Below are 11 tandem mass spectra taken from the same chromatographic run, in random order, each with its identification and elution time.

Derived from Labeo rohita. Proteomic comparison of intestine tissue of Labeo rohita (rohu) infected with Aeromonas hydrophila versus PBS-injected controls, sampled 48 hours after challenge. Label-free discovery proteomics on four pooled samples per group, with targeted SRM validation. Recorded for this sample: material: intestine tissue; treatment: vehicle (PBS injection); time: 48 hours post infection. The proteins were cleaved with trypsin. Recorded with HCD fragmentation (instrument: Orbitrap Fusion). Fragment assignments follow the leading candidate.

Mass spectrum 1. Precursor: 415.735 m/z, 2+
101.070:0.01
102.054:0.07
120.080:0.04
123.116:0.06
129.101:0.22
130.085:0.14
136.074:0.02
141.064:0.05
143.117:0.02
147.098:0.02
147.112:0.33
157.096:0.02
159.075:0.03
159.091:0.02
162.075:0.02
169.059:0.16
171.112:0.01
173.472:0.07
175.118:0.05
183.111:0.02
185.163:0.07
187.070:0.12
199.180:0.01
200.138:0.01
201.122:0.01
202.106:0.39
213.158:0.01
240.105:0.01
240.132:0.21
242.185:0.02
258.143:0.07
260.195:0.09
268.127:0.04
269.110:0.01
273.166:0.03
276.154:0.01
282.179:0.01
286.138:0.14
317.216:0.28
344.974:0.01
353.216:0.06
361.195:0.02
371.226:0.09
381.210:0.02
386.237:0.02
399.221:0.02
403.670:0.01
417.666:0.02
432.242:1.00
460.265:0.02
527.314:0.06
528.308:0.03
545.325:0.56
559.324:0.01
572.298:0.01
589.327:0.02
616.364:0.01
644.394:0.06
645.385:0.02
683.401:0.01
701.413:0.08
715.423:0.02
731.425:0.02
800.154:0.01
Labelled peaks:
147.112 → y1
317.216 → y3
432.242 → y4
545.325 → y5
273.166 → y5^2+
644.394 → y6
715.423 → y7
187.070 → b2
286.138 → b3
399.221 → b4
129.101 → y1-18
130.085 → y1-17
527.314 → y5-18
169.059 → b2-18
268.127 → b3-18
381.210 → b4-18
159.075 → a2
258.143 → a3
371.226 → a4
143.117 → internal AV-28
171.112 → internal AV
185.163 → internal VI-28
213.158 → internal VI
Sequence: DAVIDAVK [99%]
Retention time: 44.2 min

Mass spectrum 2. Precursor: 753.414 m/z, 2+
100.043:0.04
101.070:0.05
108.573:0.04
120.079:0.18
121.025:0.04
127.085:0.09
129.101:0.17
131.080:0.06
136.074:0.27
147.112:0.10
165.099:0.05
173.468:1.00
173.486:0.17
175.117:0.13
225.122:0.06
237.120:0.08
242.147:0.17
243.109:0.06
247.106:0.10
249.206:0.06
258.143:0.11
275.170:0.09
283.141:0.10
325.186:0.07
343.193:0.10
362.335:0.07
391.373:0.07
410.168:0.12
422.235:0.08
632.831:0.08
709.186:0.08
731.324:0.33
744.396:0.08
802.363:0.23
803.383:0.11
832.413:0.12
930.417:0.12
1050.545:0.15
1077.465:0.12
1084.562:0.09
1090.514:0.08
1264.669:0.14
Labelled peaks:
147.112 → y1
275.170 → y2
422.235 → y3
1050.545 → y8
1264.669 → y10
632.831 → y10^2+
242.147 → b2
343.193 → b3
1084.562 → b9
129.101 → y1-18
258.143 → y2-17
225.122 → b2-17
325.186 → b3-18
744.396 → precursor-18^2+
101.070 → Imm-Q
120.079 → Imm-F
Sequence: IQTLKEELEFQK [99%]
Retention time: 53.2 min

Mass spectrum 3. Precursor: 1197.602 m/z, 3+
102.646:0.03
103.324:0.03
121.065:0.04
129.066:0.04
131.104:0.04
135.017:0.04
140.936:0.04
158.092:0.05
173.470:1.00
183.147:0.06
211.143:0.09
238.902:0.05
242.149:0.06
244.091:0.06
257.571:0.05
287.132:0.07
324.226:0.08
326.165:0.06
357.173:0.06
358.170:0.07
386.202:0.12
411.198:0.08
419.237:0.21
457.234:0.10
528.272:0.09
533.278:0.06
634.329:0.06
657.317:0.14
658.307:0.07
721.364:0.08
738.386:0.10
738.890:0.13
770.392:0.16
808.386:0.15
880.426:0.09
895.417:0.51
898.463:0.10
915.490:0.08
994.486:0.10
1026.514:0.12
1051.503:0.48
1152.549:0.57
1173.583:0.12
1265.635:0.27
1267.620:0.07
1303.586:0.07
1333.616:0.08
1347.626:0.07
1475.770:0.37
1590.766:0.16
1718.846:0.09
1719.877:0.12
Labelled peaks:
419.237 → y3
533.278 → y4
634.329 → y5
721.364 → y6
808.386 → y7
895.417 → y8
994.486 → y9
1051.503 → y10
1152.549 → y11
1265.635 → y12
1475.770 → y14
738.386 → y14^2+
1590.766 → y15
1718.846 → y16
386.202 → b4
457.234 → b5
528.272 → b6
657.317 → b7
770.392 → b8
898.463 → b9
1026.514 → b10
1173.583 → b11
1333.616 → b12
158.092 → y1-17
880.426 → b9-18
183.147 → internal PL-28
211.143 → internal PL
242.149 → internal LQ
244.091 → internal QD
287.132 → internal SQA
324.226 → internal PLL
326.165 → internal DPL
357.173 → internal LQD
358.170 → internal SQAA
738.890 → y14^2+ iso1
Sequence: VSQAAAELQQFC[Carbamidomethyl]IQNALQDPLLTGVSSSTNPFR [99%]
Retention time: 98.0 min

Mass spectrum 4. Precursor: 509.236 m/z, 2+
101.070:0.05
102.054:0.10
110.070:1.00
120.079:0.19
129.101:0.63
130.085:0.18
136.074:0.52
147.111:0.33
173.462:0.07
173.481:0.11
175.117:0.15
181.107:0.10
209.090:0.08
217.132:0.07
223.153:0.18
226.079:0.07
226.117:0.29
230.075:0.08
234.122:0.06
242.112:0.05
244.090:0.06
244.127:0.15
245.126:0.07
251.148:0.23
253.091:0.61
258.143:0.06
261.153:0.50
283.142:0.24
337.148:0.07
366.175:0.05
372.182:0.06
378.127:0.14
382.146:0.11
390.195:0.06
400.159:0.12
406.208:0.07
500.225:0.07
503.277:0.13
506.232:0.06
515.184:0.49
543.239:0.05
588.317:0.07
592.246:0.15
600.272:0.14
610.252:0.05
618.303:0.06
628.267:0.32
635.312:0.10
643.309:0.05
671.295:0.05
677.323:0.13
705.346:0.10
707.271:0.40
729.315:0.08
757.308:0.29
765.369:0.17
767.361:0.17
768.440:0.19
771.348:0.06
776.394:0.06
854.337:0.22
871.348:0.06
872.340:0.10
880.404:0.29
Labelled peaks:
147.111 → y1
261.153 → y2
390.195 → y3
503.277 → y4
618.303 → y5
765.369 → y6
880.404 → y7
253.091 → b2
400.159 → b3
515.184 → b4
628.267 → b5
757.308 → b6
871.348 → b7
129.101 → y1-18
130.085 → y1-17
244.127 → y2-17
372.182 → y3-18
382.146 → b3-18
610.252 → b5-18
600.272 → a5
729.315 → a6
500.225 → precursor-18^2+
226.079 → internal EN-18
244.090 → internal EN
378.127 → internal DFD
102.054 → Imm-E
110.070 → Imm-H
120.079 → Imm-F
Sequence: HDFDLENK [99%]
Retention time: 32.4 min

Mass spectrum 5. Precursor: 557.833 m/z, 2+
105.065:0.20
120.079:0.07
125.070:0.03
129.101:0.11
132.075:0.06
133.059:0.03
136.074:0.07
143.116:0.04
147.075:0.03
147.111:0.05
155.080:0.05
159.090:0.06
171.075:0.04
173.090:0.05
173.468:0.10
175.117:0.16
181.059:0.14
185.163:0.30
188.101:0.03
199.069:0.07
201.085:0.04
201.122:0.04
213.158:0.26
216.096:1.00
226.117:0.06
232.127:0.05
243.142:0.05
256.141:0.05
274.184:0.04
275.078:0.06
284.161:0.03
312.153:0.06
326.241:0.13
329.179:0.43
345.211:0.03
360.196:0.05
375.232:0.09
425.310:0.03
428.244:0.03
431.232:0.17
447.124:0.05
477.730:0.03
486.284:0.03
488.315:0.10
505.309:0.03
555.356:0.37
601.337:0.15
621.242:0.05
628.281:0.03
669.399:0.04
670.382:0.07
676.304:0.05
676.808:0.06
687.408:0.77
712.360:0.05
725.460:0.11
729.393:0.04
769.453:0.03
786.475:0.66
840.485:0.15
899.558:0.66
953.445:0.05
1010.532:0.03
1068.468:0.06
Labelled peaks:
175.117 → y1
274.184 → y2
375.232 → y3
488.315 → y4
687.408 → y6
786.475 → y7
899.558 → y8
216.096 → b2
329.179 → b3
428.244 → b4
669.399 → y6-18
670.382 → y6-17
769.453 → y7-17
505.309 → y9-18^2+
199.069 → b2-17
312.153 → b3-17
188.101 → a2
185.163 → internal LV-28
201.122 → internal TV
213.158 → internal LV
Sequence: SQLVQALTVR [99%]
Probably co-isolated: NC[Carbamidomethyl]DGIPALVR [z=2] - b2 275.078, b4 447.124, y5 555.356, y7 725.460, y8 840.485
Retention time: 56.8 min

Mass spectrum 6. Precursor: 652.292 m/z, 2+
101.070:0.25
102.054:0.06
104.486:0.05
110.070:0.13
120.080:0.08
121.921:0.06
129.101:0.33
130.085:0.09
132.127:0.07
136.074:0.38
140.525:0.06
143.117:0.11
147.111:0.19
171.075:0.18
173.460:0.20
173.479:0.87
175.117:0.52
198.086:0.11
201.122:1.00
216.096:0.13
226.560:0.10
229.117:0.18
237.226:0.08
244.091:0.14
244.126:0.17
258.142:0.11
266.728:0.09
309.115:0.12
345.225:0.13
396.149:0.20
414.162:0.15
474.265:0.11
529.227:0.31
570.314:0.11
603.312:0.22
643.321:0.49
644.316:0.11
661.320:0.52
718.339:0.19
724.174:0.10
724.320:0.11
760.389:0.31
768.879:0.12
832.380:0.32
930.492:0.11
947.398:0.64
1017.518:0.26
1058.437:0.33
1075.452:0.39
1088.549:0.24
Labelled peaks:
175.117 → y1
345.225 → y3
474.265 → y4
603.312 → y5
718.339 → y6
832.380 → y7
947.398 → y8
1075.452 → y9
229.117 → b2
1058.437 → y9-17
529.227 → y9-18^2+
201.122 → a2
101.070 → Imm-Q
102.054 → Imm-E
Sequence: DIQDNDEEAVR [99%]
Retention time: 36.3 min

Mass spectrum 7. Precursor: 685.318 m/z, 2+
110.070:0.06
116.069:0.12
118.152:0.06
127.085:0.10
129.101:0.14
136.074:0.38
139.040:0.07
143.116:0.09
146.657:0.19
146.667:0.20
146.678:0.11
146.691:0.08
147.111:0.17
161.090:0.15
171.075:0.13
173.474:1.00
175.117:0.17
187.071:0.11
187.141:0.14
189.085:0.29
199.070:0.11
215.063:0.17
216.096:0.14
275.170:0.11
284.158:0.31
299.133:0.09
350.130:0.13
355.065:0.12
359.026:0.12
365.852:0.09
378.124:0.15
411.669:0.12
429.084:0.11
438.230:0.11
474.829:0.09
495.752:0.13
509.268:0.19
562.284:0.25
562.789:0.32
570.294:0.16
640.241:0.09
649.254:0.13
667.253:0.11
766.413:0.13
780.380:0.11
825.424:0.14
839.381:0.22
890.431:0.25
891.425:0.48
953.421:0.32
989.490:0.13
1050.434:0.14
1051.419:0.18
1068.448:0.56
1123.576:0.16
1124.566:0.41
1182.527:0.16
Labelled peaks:
147.111 → y1
275.170 → y2
438.230 → y3
509.268 → y4
839.381 → y7
953.421 → y8
1068.448 → y9
189.085 → b2
129.101 → y1-18
1050.434 → y9-18
1051.419 → y9-17
171.075 → b2-18
284.158 → b3-18
161.090 → a2
350.130 → internal DAY
136.074 → Imm-Y
Sequence: STIDNSQDAYQK [99%]
Retention time: 29.1 min

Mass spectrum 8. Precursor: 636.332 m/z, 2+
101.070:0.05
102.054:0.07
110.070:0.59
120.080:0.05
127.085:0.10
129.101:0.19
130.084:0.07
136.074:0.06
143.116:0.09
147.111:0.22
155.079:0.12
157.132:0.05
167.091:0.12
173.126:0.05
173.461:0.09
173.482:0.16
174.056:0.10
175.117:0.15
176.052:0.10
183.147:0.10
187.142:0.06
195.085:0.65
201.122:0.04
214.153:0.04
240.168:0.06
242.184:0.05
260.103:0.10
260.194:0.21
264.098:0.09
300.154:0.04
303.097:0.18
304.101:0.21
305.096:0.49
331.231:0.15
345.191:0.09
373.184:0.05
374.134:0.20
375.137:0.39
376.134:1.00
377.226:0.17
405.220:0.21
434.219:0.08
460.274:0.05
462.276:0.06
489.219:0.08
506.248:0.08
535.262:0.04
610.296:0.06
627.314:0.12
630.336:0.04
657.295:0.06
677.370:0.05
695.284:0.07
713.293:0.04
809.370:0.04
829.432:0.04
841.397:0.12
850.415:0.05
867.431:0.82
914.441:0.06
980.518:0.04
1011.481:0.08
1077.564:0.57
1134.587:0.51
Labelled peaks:
175.117 → y1
657.295 → y5
867.431 → y7
434.219 → y7^2+
980.518 → y8
1077.564 → y9
1134.587 → y10
195.085 → b2
405.220 → b4
167.091 → a2
377.226 → a4
627.314 → precursor-18^2+
110.070 → Imm-H
136.074 → Imm-Y
Sequence: HGPIPLSTYMR [99%]
Retention time: 51.3 min

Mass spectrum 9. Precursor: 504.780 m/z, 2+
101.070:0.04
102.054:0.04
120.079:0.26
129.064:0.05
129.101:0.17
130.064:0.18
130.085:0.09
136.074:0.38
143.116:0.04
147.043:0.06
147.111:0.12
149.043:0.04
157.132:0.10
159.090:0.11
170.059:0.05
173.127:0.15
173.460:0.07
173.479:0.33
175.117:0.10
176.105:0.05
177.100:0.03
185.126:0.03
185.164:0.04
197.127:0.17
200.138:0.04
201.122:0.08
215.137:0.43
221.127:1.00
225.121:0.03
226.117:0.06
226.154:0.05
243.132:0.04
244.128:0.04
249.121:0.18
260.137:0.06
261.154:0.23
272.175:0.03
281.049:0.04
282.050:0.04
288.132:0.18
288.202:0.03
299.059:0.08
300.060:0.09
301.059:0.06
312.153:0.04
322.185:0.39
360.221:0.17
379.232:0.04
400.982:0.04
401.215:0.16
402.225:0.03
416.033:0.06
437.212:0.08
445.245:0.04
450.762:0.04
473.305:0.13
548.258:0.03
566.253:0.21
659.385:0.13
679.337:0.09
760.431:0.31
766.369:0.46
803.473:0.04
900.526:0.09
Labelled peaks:
147.111 → y1
261.154 → y2
360.221 → y3
473.305 → y4
659.385 → y5
760.431 → y6
249.121 → b2
129.101 → y1-18
130.085 → y1-17
244.128 → y2-17
445.245 → y7-18^2+
221.127 → a2
401.215 → internal TWL
120.079 → Imm-F
159.090 → Imm-W
Sequence: TFTWLVNK [99%]
Probably co-isolated: EISLEDFR [z=2] - y1 175.117, b2 243.132, y2 322.185, y3 437.212, y4 566.253, y5 679.337, y6 766.369
Retention time: 67.7 min

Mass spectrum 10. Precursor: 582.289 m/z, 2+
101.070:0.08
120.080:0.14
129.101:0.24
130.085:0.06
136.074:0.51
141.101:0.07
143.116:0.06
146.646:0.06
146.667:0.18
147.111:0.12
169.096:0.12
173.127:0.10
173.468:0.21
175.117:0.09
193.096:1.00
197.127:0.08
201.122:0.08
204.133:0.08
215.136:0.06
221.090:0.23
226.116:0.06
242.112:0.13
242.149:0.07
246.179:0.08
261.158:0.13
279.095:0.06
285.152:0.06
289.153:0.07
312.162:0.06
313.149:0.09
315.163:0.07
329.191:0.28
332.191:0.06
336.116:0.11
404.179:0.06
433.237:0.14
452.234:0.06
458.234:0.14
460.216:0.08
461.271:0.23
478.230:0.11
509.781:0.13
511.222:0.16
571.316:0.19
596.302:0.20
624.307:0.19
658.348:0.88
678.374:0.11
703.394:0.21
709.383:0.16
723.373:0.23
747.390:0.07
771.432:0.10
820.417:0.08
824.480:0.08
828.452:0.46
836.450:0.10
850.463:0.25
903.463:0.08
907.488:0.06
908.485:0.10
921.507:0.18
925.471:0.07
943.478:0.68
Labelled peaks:
175.117 → y1
329.191 → y3
458.234 → y4
571.316 → y5
658.348 → y6
771.432 → y7
828.452 → y8
943.478 → y9
221.090 → b2
336.116 → b3
312.162 → y3-17
925.471 → y9-18
193.096 → a2
173.127 → internal LS-28
201.122 → internal LS
279.095 → internal YD
136.074 → Imm-Y
Sequence: GYDGLSLEGPR [99%]
Probably co-isolated: SGPAFGLSAEVK [z=2] - y1 147.111, b3 242.112, y2 246.179, b4 313.149, b5 460.216, y7 703.394, y8 850.463
Retention time: 57.8 min

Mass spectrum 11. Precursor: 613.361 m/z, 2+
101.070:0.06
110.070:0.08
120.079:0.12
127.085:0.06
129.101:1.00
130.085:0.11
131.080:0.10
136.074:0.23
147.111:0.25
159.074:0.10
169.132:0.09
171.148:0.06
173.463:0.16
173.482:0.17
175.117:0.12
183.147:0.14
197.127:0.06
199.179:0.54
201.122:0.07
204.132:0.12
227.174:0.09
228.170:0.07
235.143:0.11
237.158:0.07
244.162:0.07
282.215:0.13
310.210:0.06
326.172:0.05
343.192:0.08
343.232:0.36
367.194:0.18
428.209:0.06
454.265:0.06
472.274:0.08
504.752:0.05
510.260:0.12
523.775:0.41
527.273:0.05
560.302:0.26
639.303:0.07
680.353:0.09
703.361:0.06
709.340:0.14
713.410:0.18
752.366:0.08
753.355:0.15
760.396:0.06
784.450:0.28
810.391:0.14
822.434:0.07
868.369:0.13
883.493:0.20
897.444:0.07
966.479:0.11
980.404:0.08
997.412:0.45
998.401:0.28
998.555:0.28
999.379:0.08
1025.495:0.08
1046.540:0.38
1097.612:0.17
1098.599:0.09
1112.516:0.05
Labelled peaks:
147.111 → y1
343.232 → y3
472.274 → y4
713.410 → y7
784.450 → y8
998.555 → y10
1097.612 → y11
228.170 → b2
343.192 → b3
883.493 → b9
129.101 → y1-18
130.085 → y1-17
454.265 → y4-18
326.172 → b3-17
Sequence: KVDVAAAVEPVK [99%]
Probably co-isolated: LIEDNEYTAR [z=2] - y1 175.117, b2 227.174, y4 510.260, y5 639.303, y7 868.369, y8 997.412
Retention time: 40.9 min